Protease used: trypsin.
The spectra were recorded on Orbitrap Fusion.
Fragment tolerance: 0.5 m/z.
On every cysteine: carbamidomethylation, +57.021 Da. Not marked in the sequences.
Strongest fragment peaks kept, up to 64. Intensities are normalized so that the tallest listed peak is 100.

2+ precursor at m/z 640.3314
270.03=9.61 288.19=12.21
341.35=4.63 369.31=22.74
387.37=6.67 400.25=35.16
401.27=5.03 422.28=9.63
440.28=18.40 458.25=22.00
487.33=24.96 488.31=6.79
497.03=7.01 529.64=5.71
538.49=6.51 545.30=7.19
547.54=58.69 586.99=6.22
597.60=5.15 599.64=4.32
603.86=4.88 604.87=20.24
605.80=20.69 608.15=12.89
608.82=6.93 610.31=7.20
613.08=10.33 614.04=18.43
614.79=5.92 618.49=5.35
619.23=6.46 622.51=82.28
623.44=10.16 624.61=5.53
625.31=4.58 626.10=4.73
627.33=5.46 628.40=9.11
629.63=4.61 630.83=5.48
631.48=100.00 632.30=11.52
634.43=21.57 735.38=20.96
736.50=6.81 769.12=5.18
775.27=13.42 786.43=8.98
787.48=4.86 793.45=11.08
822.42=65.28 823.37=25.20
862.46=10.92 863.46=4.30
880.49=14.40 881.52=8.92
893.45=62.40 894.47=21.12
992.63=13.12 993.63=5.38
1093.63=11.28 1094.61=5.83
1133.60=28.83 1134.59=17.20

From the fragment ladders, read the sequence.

From precursor m/z 640.3314 and charge 2+, the neutral mass comes to 1278.648 Da.

Reading the y ions from the C-terminus, with water plus a proton (19.018) as the start:
y? 400.25: +381.23 = a gap, not read here
y? 487.33: +87.08 = S
y? 634.43: +147.10 = possibly F, or M(+15.99)
y? 735.38: +100.95 = T
y? 822.42: +87.04 = S
y? 893.45: +71.03 = A
y? 992.63: +99.18 = V
y? 1093.63: +101.00 = T
Whole peptide (MH+) minus the last y ion: 186.03 = a gap, perhaps W, or A + D, or E + G, or S + V

The b ladder begins at 1.007 (a proton) and is read from the N-terminus:
b? 288.19: +287.18 = a gap, perhaps M + R, or T + W
b? 387.37: +99.18 = V
b? 458.25: +70.88 = A
b? 545.30: +87.05 = S
b? 793.45: +248.15 = a gap, perhaps F + T, or M(+15.99) + T
b? 880.49: +87.04 = S
b? 1133.60: +253.11 = a gap, perhaps P + R
The last b ion falls 128.04 short of MH+ minus water, which corresponds to K/Q

From these steps alone: [186.03 Da]TVAST[147.10 Da]S[253.11 Da](K/Q).

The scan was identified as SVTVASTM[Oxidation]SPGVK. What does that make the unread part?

SV accounts for the 186.03 gap (calc. 186.100).
M[Oxidation] accounts for the 147.10 gap (calc. 147.035).
PGV accounts for the 253.11 gap (calc. 253.143).
Its calculated mass is 1278.649 Da, and the precursor gives 1278.648.

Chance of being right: 99%
Labelled peaks:
| m/z | ion |
|---|---|
| 400.25 | y4 |
| 487.33 | y5 |
| 634.43 | y6 |
| 735.38 | y7 |
| 822.42 | y8 |
| 893.45 | y9 |
| 992.63 | y10 |
| 497.03 | y10++ |
| 1093.63 | y11 |
| 547.54 | y11++ |
| 288.19 | b3 |
| 387.37 | b4 |
| 458.25 | b5 |
| 545.30 | b6 |
| 793.45 | b8 |
| 880.49 | b9 |
| 1133.60 | b12 |
| 369.31 | b4-H2O |
| 440.28 | b5-H2O |
| 628.40 | b7-H2O |
| 862.46 | b9-H2O |
| 631.48 | parent-H2O++ |
| 401.27 | y4 iso1 |
| 488.31 | y5 iso1 |
| 736.50 | y7 iso1 |
| 823.37 | y8 iso1 |
| 881.52 | b9 iso1 |
| 894.47 | y9 iso1 |
| 993.63 | y10 iso1 |
| 1094.61 | y11 iso1 |
| 1134.59 | b12 iso1 |